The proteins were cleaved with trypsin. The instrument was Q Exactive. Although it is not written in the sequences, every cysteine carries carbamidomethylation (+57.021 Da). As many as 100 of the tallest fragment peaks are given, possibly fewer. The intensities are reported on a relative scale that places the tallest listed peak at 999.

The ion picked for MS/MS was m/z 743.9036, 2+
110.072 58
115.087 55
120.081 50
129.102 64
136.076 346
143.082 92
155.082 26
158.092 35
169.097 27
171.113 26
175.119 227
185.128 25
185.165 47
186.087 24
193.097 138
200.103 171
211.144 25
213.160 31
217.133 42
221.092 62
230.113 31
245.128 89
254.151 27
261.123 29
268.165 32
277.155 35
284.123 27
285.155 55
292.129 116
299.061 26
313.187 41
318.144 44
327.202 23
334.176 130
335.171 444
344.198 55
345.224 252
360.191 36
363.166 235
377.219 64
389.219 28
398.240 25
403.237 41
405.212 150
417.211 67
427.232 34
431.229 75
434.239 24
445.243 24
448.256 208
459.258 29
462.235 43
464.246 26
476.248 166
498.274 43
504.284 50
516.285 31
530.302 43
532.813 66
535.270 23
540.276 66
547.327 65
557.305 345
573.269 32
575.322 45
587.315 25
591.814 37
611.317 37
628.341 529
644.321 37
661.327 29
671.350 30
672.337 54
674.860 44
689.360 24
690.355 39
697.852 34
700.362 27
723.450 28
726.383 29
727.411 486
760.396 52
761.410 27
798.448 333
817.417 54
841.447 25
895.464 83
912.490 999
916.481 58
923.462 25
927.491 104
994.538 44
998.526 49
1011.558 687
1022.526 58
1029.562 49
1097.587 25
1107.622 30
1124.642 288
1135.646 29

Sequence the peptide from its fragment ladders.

The uncharged mass of the precursor at m/z 743.9036 (2+) is 1485.793 Da.

Reading from the C-terminal end, the y series starts at water plus a proton (19.018):
y1 175.119: +156.101 = R
y3 345.224: +170.105 = possibly A + V, or G + L/I
y5 557.305: +212.081 = possibly D + P
y6 628.341: +71.036 = A
y7 727.411: +99.070 = V
y8 798.448: +71.037 = A
y9 912.490: +114.042 = N
y10 1011.558: +99.068 = V
y11 1124.642: +113.084 = L/I
MH+ minus the last y ion: 362.16 = a gap of unknown composition

The b ladder begins at 1.007 (a proton) and is read from the N-terminus:
b2 143.082: +142.075 = a gap consistent with A + A
b3 200.103: +57.021 = G
b4 363.166: +163.063 = Y
b5 476.248: +113.082 = L/I
b6 575.322: +99.074 = V
b7 689.360: +114.038 = N
b8 760.396: +71.036 = A

Reading, N- to C-terminus: <142.075>GYLVNAVA<212.081><170.105>R (unresolved stretches are given as masses). L is written for L/I.

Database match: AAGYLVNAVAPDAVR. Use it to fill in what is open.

142.075 = AA (calculated 142.074)
212.081 = PD (calculated 212.080)
170.105 = AV (calculated 170.106)
The peptide's calculated mass is 1485.794 Da.

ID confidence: 99%
Labelled peaks: 115.087 is a2, 136.076 is immonium Y, 143.082 is b2, 158.092 is y1-NH3, 169.097 is int AP, 171.113 is int AV, 175.119 is y1, 185.165 is int LV-CO, 186.087 is int NA, 193.097 is int GY-CO, 200.103 is b3, 213.160 is int LV, 221.092 is int GY, 268.165 is int VAP, 277.155 is int YL, 284.123 is int APD, 285.155 is int VNA, 292.129 is int AGY, 327.202 is int LVN, 334.176 is int GYL, 335.171 is a4, 345.224 is y3, 363.166 is b4, 398.240 is int LVNA, 405.212 is int AGYL, 448.256 is a5, 476.248 is b5, 540.276 is y5-NH3, 547.327 is a6, 557.305 is y5, 575.322 is b6, 611.317 is y6-NH3, 628.341 is y6, 671.350 is b7-H2O, 672.337 is b7-NH3, 689.360 is b7, 727.411 is y7, 760.396 is b8, 798.448 is y8, 895.464 is y9-NH3, 912.490 is y9, 994.538 is y10-NH3, 1011.558 is y10, 1107.622 is y11-NH3, 1124.642 is y11